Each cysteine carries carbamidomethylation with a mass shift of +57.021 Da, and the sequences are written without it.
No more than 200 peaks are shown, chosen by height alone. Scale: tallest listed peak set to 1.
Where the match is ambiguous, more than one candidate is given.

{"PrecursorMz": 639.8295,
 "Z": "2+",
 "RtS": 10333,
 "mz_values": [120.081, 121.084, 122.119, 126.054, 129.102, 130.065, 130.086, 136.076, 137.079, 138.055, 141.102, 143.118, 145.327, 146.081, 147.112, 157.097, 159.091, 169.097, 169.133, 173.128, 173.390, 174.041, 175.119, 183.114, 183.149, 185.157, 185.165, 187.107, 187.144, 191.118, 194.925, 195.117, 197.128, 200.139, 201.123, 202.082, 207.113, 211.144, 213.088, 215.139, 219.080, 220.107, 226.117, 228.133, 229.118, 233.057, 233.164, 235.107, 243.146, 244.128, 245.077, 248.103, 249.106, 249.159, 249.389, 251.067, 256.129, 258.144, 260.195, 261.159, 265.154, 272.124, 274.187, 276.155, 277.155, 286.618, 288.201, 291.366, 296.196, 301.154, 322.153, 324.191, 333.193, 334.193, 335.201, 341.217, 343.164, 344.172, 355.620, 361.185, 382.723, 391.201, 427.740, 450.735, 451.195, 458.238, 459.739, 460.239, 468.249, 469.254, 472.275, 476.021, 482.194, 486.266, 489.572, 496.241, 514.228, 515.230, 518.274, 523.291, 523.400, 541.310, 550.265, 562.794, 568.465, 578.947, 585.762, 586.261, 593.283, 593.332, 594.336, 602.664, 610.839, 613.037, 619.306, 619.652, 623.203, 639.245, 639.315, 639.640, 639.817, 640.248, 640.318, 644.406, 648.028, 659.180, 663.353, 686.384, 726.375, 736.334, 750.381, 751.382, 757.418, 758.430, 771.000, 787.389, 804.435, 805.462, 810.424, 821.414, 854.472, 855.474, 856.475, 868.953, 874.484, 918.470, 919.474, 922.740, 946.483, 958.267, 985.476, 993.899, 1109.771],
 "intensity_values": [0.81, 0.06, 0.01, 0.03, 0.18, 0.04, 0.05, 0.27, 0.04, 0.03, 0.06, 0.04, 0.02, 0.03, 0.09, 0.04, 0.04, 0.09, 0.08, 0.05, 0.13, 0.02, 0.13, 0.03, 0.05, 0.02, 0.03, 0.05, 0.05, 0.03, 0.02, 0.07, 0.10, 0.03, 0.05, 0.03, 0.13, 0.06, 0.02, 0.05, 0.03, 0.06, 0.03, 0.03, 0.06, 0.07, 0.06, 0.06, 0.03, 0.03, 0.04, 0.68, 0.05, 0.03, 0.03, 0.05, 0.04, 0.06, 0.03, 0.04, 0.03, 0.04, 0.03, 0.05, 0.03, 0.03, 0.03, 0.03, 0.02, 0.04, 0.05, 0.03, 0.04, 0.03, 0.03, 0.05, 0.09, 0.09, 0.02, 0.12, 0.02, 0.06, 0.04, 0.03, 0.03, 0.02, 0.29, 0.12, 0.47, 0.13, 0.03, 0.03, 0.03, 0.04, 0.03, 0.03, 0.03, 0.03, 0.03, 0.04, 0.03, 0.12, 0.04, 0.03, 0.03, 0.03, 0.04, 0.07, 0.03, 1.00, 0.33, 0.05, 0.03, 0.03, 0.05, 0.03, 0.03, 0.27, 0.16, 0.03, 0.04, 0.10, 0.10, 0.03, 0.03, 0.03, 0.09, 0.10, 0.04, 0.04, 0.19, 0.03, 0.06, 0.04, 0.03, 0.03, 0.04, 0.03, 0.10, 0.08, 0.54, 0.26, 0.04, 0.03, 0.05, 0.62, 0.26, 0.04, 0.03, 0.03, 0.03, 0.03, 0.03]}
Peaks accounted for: 175.119 = y1+ +R, 322.153 = y2+ +M[+15.9949], 451.195 = y3+ +E, 550.265 = y4+ +V, 663.353 = y5+ +L, 750.381 = y6+ +S, 821.414 = y7+ +A, 918.470 = y8+ +P, 459.739 = y8++, 248.103 = b2+ +[+43.0058]-GF, 361.185 = b3+ +L, 458.238 = b4+ +P, 486.266 = y4-CH4SO+, 686.384 = y6-CH4SO+, 757.418 = y7-CH4SO+, 854.472 = y8-CH4SO+, 427.740 = y8-CH4SO++, 450.735 = y8-H2O++, 220.107 = a2+, 333.193 = a3+, 256.129 = int(PAS), 120.081 = Imm-F, 121.084 = Imm-F iso1, 249.106 = b2+ iso1, 460.239 = y8++ iso1, 751.382 = y6+ iso1, 855.474 = y8-CH4SO+ iso1, 856.475 = y8-CH4SO+ iso2, 919.474 = y8+ iso1
Proposed peptide: [+43.0058]-GFLPASLVEM[+15.9949]R - more likely than not, 80%

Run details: The sample: organism: human gut microbiota; material: fecal microbes (stool). The peptides result from digestion with trypsin. The mass spectrometer used was Orbitrap Fusion, with HCD as the fragmentation method.